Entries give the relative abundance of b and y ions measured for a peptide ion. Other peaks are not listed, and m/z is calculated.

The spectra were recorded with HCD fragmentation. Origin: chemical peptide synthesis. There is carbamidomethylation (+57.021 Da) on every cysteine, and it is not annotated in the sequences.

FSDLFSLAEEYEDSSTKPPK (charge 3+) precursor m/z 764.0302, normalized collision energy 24
914.436 : 100 "y16²⁺", 1028.491 : 78 "y18²⁺"
840.902 : 67 "y15²⁺", 1072.007 : 45 "y19²⁺"
1072.489 : 44 "b19²⁺", 350.135 : 40 "b3"
235.108 : 26 "b2", 970.978 : 24 "y17²⁺"
341.218 : 21 "y3", 740.844 : 19 "y13²⁺"
797.386 : 18 "y14²⁺", 463.219 : 14 "b4"
705.325 : 7 "y12²⁺", 610.287 : 7 "b5"
744.425 : 5 "y7", 859.452 : 4 "y8"
147.113 : 4 "y1", 988.495 : 4 "y9"
1409.643 : 4 "y12", 1480.680 : 3 "y13"
1151.558 : 3 "y10", 171.113 : 3 "y3²⁺"
576.283 : 3 "y10²⁺", 1280.600 : 2 "y11"
1010.483 : 2 "b9", 570.361 : 2 "y5"
372.716 : 2 "y7²⁺", 244.166 : 1 "y2"

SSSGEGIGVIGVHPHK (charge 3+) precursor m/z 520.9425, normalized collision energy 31
674.373 : 100 "y6", 787.457 : 87 "y7"
943.547 : 83 "y9", 175.071 : 71 "b2"
381.224 : 70 "y3", 693.878 : 64 "y14²⁺"
147.113 : 50 "y1", 650.362 : 45 "y13²⁺"
557.330 : 44 "y11²⁺", 472.277 : 43 "y9²⁺"
284.172 : 19 "y2", 621.851 : 17 "y12²⁺"
394.232 : 16 "y7²⁺", 518.283 : 16 "y4"
886.526 : 15 "y8", 639.328 : 8 "b14²⁺"
617.352 : 7 "y5", 528.819 : 7 "y10²⁺"
737.394 : 6 "y15²⁺"

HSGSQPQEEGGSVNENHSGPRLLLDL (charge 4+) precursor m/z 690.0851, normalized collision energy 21
497.210 : 100 "b5", 889.463 : 78 "y17²⁺"
754.377 : 51 "y21³⁺", 1018.506 : 48 "y19²⁺"
953.984 : 45 "y18²⁺", 426.186 : 33 "b8²⁺"
361.664 : 25 "b7²⁺", 860.952 : 21 "y16²⁺"
722.322 : 18 "b7", 490.707 : 17 "b9²⁺"
851.364 : 9 "b8", 739.392 : 9 "y13²⁺"
832.442 : 8 "y15²⁺", 876.080 : 8 "b25³⁺"
788.926 : 8 "y14²⁺", 297.635 : 6 "b6²⁺"
519.218 : 6 "b10²⁺", 247.129 : 5 "y2"
132.102 : 5 "y1", 837.737 : 4 "b24³⁺"
679.340 : 4 "y19³⁺", 636.325 : 4 "y18³⁺"
594.263 : 3 "b6", 1082.535 : 3 "y20²⁺"
682.370 : 3 "y12²⁺", 547.729 : 3 "b11²⁺"
369.152 : 3 "b4", 225.098 : 2 "b2"
980.407 : 2 "b9", 591.245 : 2 "b12²⁺"
593.311 : 1 "y17³⁺", 617.849 : 1 "y11²⁺"
249.109 : 1 "b5²⁺", 762.348 : 1 "b22³⁺"
983.588 : 1 "y9", 1131.062 : 1 "y21²⁺"
282.120 : 1 "b3", 800.043 : 1 "b23³⁺"
845.081 : 1 "y24³⁺"

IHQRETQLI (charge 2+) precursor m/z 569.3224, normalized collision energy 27
447.233 : 100 "b7²⁺", 503.775 : 78 "b8²⁺"
512.780 : 55 "y8²⁺", 887.495 : 50 "y7"
893.459 : 33 "b7", 251.150 : 29 "b2"
245.186 : 12 "y2", 1006.543 : 10 "b8"
759.436 : 8 "y6", 132.102 : 8 "y1"
765.400 : 7 "b6", 1024.553 : 6 "y8"
379.209 : 4 "b3"

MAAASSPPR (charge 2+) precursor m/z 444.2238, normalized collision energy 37
685.363 : 100 "y7", 203.085 : 85 "b2"
543.289 : 77 "y5", 614.326 : 65 "y6"
756.400 : 54 "y8", 369.224 : 44 "y3"
274.122 : 42 "b3", 456.257 : 31 "y4"
175.119 : 15 "y1", 272.172 : 8 "y2"
228.632 : 2 "y4²⁺"